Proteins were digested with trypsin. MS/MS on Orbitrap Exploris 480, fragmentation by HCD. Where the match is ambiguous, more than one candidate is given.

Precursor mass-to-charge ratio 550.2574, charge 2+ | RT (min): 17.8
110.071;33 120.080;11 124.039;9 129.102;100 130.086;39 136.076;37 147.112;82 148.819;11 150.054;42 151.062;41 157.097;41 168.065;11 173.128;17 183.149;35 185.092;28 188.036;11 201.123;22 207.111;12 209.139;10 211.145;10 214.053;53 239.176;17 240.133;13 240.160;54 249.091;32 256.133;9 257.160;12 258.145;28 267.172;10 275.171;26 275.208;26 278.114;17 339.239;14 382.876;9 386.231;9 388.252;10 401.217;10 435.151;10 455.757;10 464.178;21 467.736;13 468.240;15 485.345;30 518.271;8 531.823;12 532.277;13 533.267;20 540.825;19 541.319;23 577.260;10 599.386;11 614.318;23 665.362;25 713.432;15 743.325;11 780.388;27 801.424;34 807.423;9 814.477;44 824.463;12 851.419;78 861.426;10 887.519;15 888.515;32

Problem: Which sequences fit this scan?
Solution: TM(+15.99)ADYNIQK - secure

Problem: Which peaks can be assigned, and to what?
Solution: 147.112 -> y1 +K, 275.171 -> y2 +Q, 388.252 -> y3 +I, 665.362 -> y5 +YN, 780.388 -> y6 +D, 851.419 -> y7 +A, 249.091 -> b2 +TM(+15.99), 435.151 -> b4 +AD, 129.102 -> y1-H2O, 130.086 -> y1-NH3, 257.160 -> y2-H2O, 258.145 -> y2-NH3, 185.092 -> b2-CH4SO, 464.178 -> int(ADYN), 136.076 -> immonium Y